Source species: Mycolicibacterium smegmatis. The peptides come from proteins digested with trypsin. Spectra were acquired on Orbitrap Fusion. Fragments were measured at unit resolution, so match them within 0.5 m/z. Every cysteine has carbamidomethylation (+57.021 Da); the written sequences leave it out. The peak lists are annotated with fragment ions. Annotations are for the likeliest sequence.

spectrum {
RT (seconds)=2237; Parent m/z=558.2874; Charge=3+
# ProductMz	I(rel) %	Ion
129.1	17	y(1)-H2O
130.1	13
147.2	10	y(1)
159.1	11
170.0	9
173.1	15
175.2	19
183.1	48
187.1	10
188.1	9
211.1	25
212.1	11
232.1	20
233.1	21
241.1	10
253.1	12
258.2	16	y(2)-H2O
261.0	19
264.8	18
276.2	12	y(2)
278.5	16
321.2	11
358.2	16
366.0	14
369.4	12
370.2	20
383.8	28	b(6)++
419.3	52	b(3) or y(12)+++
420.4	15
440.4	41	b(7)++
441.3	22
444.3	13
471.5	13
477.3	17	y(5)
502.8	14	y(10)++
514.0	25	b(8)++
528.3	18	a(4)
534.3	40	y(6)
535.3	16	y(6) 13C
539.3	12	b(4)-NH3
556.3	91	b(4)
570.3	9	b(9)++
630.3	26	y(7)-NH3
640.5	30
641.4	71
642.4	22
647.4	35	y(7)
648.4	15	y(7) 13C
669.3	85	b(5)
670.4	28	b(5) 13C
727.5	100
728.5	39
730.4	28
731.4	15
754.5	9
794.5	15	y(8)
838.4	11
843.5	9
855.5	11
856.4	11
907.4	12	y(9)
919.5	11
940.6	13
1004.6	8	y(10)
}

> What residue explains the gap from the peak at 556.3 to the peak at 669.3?
It works out to 113.0, which fits leucine or isoleucine (L/I) (residue mass 113.1).

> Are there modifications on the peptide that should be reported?
Yes, specifically oxidation on M8.

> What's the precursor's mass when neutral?
1671.840 Da, found by subtracting 1.00728 from the m/z and multiplying the difference by 3.

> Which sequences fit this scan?
FRDHIPLM(ox)IGGSGEK
Conf.: secure